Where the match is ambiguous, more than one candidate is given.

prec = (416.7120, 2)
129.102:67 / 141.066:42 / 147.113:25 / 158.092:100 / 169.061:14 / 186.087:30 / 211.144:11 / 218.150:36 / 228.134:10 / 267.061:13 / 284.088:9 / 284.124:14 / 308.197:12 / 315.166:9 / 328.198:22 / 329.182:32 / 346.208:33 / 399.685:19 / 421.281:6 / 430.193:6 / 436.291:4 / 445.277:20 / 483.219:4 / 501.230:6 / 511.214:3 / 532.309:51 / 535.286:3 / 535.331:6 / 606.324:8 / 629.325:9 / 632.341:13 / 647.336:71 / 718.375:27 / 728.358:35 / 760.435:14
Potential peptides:
* NADSVQAK	99%
Calculated mass: 831.4086 Da; Explained intensity: 73%; Cleavages seen: 7 of 7; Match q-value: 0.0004; Protein match: Poly [ADP-ribose] polymerase 1 (PARP1, P09874); Protein's organism: Homo sapiens; Measured neutral mass: 831.409 Da
Assigned peaks:
m/z 129.102: y1-H2O
m/z 147.113: y1
m/z 158.092: a2
m/z 169.061: b2-NH3
m/z 186.087: b2
m/z 218.150: y2
m/z 228.134: internal VQ
m/z 284.088: b3-NH3
m/z 315.166: y6-H2O²⁺
m/z 328.198: y3-H2O
m/z 329.182: y3-NH3
m/z 346.208: y3
m/z 430.193: internal DSVQ
m/z 445.277: y4
m/z 532.309: y5
m/z 629.325: y6-H2O
m/z 647.336: y6
m/z 718.375: y7

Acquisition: The sample originates from Homo sapiens. Experimental condition: strain: MDA-MB-231; material: cell lysate; extract: RNA pull-down with biotinylated antisense probe, on-bead tryptic digest. For digestion, trypsin was used. Acquired on Orbitrap Exploris 480 with HCD.